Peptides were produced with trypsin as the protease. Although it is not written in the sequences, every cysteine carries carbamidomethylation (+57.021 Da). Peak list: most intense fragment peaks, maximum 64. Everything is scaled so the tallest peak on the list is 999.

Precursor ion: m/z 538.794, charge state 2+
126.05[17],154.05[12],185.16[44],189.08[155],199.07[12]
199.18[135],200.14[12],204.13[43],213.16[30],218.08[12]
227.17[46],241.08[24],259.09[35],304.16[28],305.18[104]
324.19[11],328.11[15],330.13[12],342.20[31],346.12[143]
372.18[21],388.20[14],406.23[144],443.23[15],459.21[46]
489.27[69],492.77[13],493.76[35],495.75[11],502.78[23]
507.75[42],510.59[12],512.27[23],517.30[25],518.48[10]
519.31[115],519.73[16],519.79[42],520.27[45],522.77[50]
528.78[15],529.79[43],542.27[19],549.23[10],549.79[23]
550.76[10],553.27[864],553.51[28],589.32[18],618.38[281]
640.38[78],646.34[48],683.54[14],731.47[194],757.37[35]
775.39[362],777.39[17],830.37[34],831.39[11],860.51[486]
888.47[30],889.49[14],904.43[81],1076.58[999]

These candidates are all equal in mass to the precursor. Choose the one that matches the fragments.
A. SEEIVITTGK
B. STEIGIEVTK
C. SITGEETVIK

A (SEEIVITTGK). b and y ions matched in the spectrum: 9 for A, 1 for B and 0 for C.

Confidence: very strong, 99%
Peaks accounted for: 189.08 -> a2 | 199.07 -> b2-H2O | 204.13 -> y2 | 305.18 -> y3 | 324.19 -> int(EIV-H2O) | 328.11 -> b3-H2O | 342.20 -> int(EIV) | 346.12 -> b3 | 406.23 -> y4 | 459.21 -> b4 | 519.31 -> y5 | 529.79 -> prec-H2O++ | 618.38 -> y6 | 731.47 -> y7 | 860.51 -> y8 | 1076.58 -> prec